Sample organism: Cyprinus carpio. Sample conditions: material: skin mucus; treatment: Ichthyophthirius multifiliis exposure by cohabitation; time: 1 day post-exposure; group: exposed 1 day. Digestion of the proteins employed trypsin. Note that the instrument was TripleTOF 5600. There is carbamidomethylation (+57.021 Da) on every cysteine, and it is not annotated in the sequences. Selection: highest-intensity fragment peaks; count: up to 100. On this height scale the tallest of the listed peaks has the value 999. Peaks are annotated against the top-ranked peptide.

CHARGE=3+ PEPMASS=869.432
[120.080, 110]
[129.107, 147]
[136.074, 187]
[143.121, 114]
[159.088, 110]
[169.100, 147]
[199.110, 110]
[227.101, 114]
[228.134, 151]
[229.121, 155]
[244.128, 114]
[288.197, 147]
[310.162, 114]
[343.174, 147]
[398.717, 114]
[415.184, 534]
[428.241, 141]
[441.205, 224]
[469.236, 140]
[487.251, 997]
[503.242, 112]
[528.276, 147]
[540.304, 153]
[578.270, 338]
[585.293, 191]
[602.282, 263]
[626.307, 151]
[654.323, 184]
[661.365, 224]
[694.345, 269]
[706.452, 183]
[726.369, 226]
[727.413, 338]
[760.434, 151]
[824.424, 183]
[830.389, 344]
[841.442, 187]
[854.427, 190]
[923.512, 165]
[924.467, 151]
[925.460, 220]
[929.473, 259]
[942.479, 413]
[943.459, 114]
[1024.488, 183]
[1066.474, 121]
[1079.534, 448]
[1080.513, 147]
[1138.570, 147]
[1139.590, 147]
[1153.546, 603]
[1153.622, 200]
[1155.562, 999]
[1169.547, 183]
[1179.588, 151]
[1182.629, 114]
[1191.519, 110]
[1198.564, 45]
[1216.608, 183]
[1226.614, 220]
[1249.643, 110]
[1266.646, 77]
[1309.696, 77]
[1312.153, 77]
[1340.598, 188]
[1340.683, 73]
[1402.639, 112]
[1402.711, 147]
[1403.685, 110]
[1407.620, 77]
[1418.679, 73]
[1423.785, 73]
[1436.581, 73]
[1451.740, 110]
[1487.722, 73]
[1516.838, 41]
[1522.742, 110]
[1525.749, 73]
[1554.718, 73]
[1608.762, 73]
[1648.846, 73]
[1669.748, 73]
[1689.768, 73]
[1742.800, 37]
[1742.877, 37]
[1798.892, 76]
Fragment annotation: y5 (487.25), y5^2 (244.13), y6 (602.28), y8 (830.39), y9 (929.47), y11 (1155.56), y11^2 (578.27), y12 (1226.61), b4 (415.18), b5 (528.28), b12 (1266.65), b14 (1451.74), b14^2 (726.37), y5-H2O (469.24), b12-NH3 (1249.64), b21-NH3^2 (1080.51)
Peptide matches:
#1 ADIDIKAPDVDINAPEVDIDGPEGK, probability 0.90
Modified residues: none | Formula: C112H180N28O43 | Explained intensity: 33% | Bond coverage: 9 of 24 | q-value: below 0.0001 | Precursor neutral mass: 2605.274 Da | Order not shown by the fragments: A1-D4, K6-I12, P15-E16, D18-I19, G21-K25